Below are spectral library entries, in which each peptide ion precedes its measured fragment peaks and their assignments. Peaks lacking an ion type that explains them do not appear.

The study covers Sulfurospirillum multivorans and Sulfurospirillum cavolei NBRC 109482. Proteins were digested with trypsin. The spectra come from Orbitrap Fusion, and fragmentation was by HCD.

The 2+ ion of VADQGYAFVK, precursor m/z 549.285
(129.102) 12 <y1-H2O>
(130.086) 10 <y1-NH3>
(136.076) 9 <imm(Y)>
(143.118) 95 <a2>
(147.113) 25 <y1>
(159.077) 4 <internal AD-CO>
(171.113) 78 <b2>
(187.071) 9 <internal AD>
(219.113) 3 <internal AF>
(244.093) 17 <internal DQ>
(246.181) 20 <y2>
(286.140) 19 <b3>
(292.129) 12 <internal GYA>
(301.114) 6 <internal DQG>
(315.130) 6 <internal ADQ>
(349.151) 2 <internal QGY>
(382.176) 3 <internal YAF>
(393.250) 28 <y3>
(406.719) 3 <y7^2+>
(439.198) 8 <internal GYAF>
(455.719) 7 <y8-NH3^2+>
(464.178) 3 <internal DQGY>
(464.287) 28 <y4>
(627.351) 15 <y5>
(684.372) 81 <y6>
(795.405) 30 <y7-NH3>
(812.430) 29 <y7>
(852.395) 6 <b8>
(909.448) 3 <y8-H2O>
(910.432) 7 <y8-NH3>
(927.458) 100 <y8>
(980.486) 4 <y9-H2O>
(981.470) 5 <y9-NH3>
(998.495) 64 <y9>
Assignment confidence: very high, 99%

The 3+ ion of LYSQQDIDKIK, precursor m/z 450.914
(129.102) 45 <y1-H2O>
(130.086) 18 <y1-NH3>
(136.076) 100 <imm(Y)>
(147.113) 32 <y1>
(198.087) 3 <internal SQ-H2O>
(201.123) 3 <internal DI-CO>
(216.098) 26 <internal SQ>
(223.108) 16 <internal YS-CO>
(229.118) 3 <internal DI>
(242.186) 4 <y2-H2O>
(244.093) 3 <internal QD>
(244.129) 10 <internal DK>
(249.160) 49 <a2>
(251.103) 5 <internal YS>
(260.197) 14 <y2>
(277.155) 10 <b2>
(344.157) 3 <internal SQQ>
(357.177) 3 <internal QDI>
(357.213) 7 <y6-H2O^2+>
(388.292) 14 <y3>
(421.243) 3 <y7-H2O^2+>
(421.733) 3 <y7-NH3^2+>
(459.184) 6 <internal SQQD>
(470.298) 4 <internal IDKI>
(472.204) 3 <internal QDID>
(485.273) 7 <y8-H2O^2+>
(485.763) 10 <y8-NH3^2+>
(503.319) 19 <y4>
(537.794) 18 <y9^2+>
(616.404) 20 <y5>
(619.326) 7 <y10^2+>
(731.431) 22 <y6>
(841.479) 6 <y7-H2O>
(842.463) 14 <y7-NH3>
(859.490) 21 <y7>
(970.521) 5 <y8-NH3>
(987.548) 3 <y8>
(1074.581) 4 <y9>
Assignment confidence: very high, 99%

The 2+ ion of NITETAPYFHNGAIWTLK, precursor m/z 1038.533
(110.071) 5 <imm(H)>
(120.081) 12 <imm(F)>
(129.102) 21 <y1-H2O>
(130.086) 8 <y1-NH3>
(136.076) 17 <imm(Y)>
(147.113) 20 <y1>
(159.092) 6 <imm(W)>
(173.092) 4 <internal TA>
(197.128) 4 <internal IT-H2O>
(200.139) 61 <a2>
(213.087) 5 <internal TE-H2O>
(215.139) 5 <internal IT>
(228.134) 43 <b2>
(231.097) 10 <internal TE>
(242.186) 4 <y2-H2O>
(260.197) 16 <y2>
(311.171) 13 <b3-H2O>
(312.155) 4 <b3-NH3>
(314.134) 15 <internal TET-H2O>
(329.182) 13 <b3>
(332.145) 14 <internal TET>
(361.244) 19 <y3>
(440.214) 14 <b4-H2O>
(458.225) 7 <b4>
(541.262) 14 <b5-H2O>
(547.324) 25 <y4>
(559.271) 12 <b5>
(602.315) 5 <a6>
(612.299) 22 <b6-H2O>
(630.310) 9 <b6>
(660.410) 5 <y5>
(723.881) 39 <y12^2+>
(759.398) 12 <y13^2+>
(788.466) 13 <y7>
(809.921) 8 <y14^2+>
(874.446) 6 <y15^2+>
(902.509) 17 <y8>
(924.968) 24 <y16^2+>
(1020.469) 11 <b9-NH3>
(1029.526) 12 <prec-H2O^2+>
(1186.636) 12 <y10>
(1349.704) 6 <y11>
(1416.654) 5 <b13>
(1428.744) 5 <y12-H2O>
(1446.754) 100 <y12>
(1517.792) 21 <y13>
(1529.741) 9 <b14>
(1618.841) 13 <y14>
(1747.881) 5 <y15>
(1848.922) 7 <y16>
Assignment confidence: very high, 99%

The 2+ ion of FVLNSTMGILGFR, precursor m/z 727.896
(120.081) 47 <imm(F)>
(158.092) 1 <y1-NH3>
(175.119) 10 <y1>
(185.165) 4 <internal VL-CO>
(200.139) 12 <internal LN-CO>
(202.082) 4 <internal NS>
(213.160) 3 <internal VL>
(219.149) 100 <a2>
(228.134) 15 <internal LN>
(247.144) 73 <b2>
(297.156) 3 <internal LNS-H2O>
(315.166) 5 <internal LNS>
(322.187) 3 <y2>
(327.203) 2 <internal VLN>
(342.218) 1 <b3-H2O>
(360.228) 7 <b3>
(362.182) 2 <y3-NH3>
(379.209) 21 <y3>
(474.271) 3 <b4>
(475.266) 2 <y4-NH3>
(482.259) 2 <y9-H2O^2+>
(492.293) 21 <y4>
(539.280) 2 <y10-H2O^2+>
(561.304) 2 <b5>
(595.823) 2 <y11-H2O^2+>
(605.378) 7 <y5>
(662.400) 45 <y6>
(793.440) 38 <y7>
(876.478) 2 <y8-H2O>
(894.488) 38 <y8>
(981.520) 57 <y9>
(1077.552) 5 <y10-H2O>
(1078.537) 9 <y10-NH3>
(1095.562) 78 <y10>
(1190.637) 3 <y11-H2O>
(1191.621) 13 <y11-NH3>
(1208.647) 69 <y11>
(1307.719) 2 <y12>
Assignment confidence: very high, 99%

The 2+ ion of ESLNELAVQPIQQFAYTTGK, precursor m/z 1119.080
(129.102) 9 <y1-H2O>
(136.076) 4 <imm(Y)>
(147.113) 3 <y1>
(199.071) 3 <b2-H2O>
(204.134) 7 <y2>
(217.082) 3 <b2>
(226.082) 3 <internal NE-H2O>
(228.134) 8 <internal LN>
(243.134) 3 <internal EL>
(244.093) 16 <internal NE>
(305.182) 10 <y3>
(312.155) 9 <b3-H2O>
(314.171) 3 <internal ELA>
(315.166) 3 <internal SLN>
(339.166) 3 <internal LNE-H2O>
(339.203) 7 <internal QPI>
(357.177) 19 <internal LNE>
(406.230) 18 <y4>
(426.198) 11 <b4-H2O>
(427.183) 4 <b4-NH3>
(428.214) 9 <internal NELA>
(444.209) 11 <b4>
(467.262) 6 <internal QPIQ>
(470.261) 3 <internal LNEL>
(555.241) 31 <b5-H2O>
(556.223) 6 <b5-NH3>
(569.293) 15 <y5>
(573.252) 16 <b5>
(614.332) 4 <internal PIQQF>
(623.303) 4 <y6-NH3>
(640.331) 15 <y6>
(658.341) 4 <a6>
(668.326) 12 <b6-H2O>
(669.310) 3 <b6-NH3>
(685.367) 6 <internal PIQQFA>
(686.336) 8 <b6>
(729.378) 3 <a7>
(739.363) 14 <b7-H2O>
(740.341) 6 <b7-NH3>
(757.374) 16 <b7>
(787.400) 13 <y7>
(838.431) 6 <b8-H2O>
(839.415) 6 <b8-NH3>
(856.442) 11 <b8>
(898.431) 3 <y8-NH3>
(915.459) 7 <y8>
(984.499) 6 <b9>
(1026.490) 4 <y9-NH3>
(1043.518) 12 <y9>
(1156.601) 3 <y10>
(1235.646) 3 <y11-H2O>
(1236.638) 4 <y11-NH3>
(1253.654) 100 <y11>
(1363.701) 8 <y12-H2O>
(1364.688) 30 <y12-NH3>
(1381.713) 29 <y12>
(1480.781) 23 <y13>
(1551.818) 22 <y14>
(1664.905) 6 <y15>
Assignment confidence: very high, 99%